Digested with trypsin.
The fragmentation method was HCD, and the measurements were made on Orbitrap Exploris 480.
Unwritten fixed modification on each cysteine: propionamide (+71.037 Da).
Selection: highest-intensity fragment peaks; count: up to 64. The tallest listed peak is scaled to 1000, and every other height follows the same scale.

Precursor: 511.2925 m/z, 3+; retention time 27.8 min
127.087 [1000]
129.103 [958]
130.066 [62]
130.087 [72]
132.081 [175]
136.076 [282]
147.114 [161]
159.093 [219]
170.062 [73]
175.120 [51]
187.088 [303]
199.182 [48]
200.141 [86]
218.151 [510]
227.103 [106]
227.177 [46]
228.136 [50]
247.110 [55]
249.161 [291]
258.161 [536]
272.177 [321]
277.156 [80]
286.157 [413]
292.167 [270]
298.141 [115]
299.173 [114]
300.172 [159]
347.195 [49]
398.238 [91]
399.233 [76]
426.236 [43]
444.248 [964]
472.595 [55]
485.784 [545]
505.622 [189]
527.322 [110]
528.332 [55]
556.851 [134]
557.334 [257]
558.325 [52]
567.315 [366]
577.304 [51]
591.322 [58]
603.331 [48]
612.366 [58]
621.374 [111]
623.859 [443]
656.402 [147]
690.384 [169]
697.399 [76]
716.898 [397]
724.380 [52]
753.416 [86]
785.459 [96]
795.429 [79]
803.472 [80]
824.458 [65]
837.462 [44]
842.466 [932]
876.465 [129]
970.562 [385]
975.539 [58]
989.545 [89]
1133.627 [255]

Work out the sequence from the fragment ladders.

The precursor is at m/z 511.2925, its charge is 3+, and its neutral mass is 1530.856 Da.

Reading the y ions from the C-terminus, with water plus a proton (19.018) as the start:
y1 147.114: +128.096 = K
y2 218.151: +71.037 = A
y3 347.195: +129.044 = E
y4 444.248: +97.053 = P
y5 557.334: +113.086 = L/I
y6 656.402: +99.068 = V
y ion 842.466: +186.064 = tentatively W, or A + D, or E + G, order unknown
y ion 970.562: +128.096 = K
y ion 1133.627: +163.065 = Y
Step from the last y ion to MH+: 398.24 = a stretch of undetermined residues

In the b series, reading runs from the N-terminus and begins at a proton (1.007):
b2 286.157: +285.150 = tentatively E + R, or V + W, order unknown
b ion 876.465: +590.308 = a stretch of undetermined residues
b ion 975.539: +99.074 = V

The complement of y 1133.627 lies 113.09 from b 286.157: L/I

Together the steps give (285.150 Da)LYK(186.064 Da)VLPEAK, with each open stretch written as its mass. Any L could be I.

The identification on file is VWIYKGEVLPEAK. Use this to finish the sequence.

285.150 = VW (calculated 285.148)
186.064 = GE (calculated 186.064)
Total: 1530.845 Da calculated, 1530.856 Da from the precursor.

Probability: 99%
Peak labels:
y1-H2O 129.103
y1-NH3 130.087
imm. Y 136.076
y1 147.114
imm. W 159.093
y2-H2O 200.141
y2 218.151
internal PE 227.103
internal IY-CO 249.161
a2 258.161
internal WI-CO 272.177
internal IY 277.156
b2 286.157
internal YK 292.167
internal PEA 298.141
internal WI 300.172
y3 347.195
y4-H2O 426.236
y4 444.248
y9²⁺ 485.784
y5 557.334
y10²⁺ 567.315
y11²⁺ 623.859
y6 656.402
y12²⁺ 716.898
y8-H2O 824.458
y8 842.466
b7 876.465
y9 970.562
b8 975.539
y10 1133.627